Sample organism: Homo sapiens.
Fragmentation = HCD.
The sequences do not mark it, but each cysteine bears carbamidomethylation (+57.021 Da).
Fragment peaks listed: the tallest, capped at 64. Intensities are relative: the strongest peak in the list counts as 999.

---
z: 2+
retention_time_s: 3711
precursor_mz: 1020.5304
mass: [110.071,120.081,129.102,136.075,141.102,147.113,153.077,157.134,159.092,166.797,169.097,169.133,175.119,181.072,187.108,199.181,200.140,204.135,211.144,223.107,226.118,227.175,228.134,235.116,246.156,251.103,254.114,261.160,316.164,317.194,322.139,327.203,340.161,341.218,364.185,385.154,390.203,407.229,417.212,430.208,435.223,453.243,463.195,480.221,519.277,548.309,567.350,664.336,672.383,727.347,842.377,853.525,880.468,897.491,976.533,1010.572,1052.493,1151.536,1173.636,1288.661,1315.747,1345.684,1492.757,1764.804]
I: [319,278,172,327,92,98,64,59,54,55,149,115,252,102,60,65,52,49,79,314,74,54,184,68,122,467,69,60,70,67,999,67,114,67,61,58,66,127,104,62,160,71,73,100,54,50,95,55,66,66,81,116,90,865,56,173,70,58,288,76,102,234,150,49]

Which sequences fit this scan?
SYALLFGDYLPQNIQAAR
How sure: 99%

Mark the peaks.
175.119  y1
246.156  y2
317.194  y3
672.383  y6
897.491  y8
1010.572  y9
1173.636  y10
1288.661  y11
1345.684  y12
1492.757  y13
251.103  b2
322.139  b3
435.223  b4
548.309  b5
880.468  y8-17
664.336  y12-18^2+
417.212  b4-18
223.107  a2
407.229  a4
199.181  int. LL-28
200.140  int. NI-28
211.144  int. LP
226.118  int. PQ
227.175  int. LL
228.134  int. NI
261.160  int. LF
340.161  int. PQN
453.243  int. LPQN
120.081  F immonium
136.075  Y immonium

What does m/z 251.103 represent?
What appears at m/z 251.103 is b2, namely the first 2 residues (SY), charge 1+.

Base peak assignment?
The signal at m/z 322.139 corresponds to b3, namely the first 3 residues (SYA), charge 1+.

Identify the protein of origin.
Protein sel-1 homolog 1 (SEL1L, Q9UBV2), residues 226 to 243.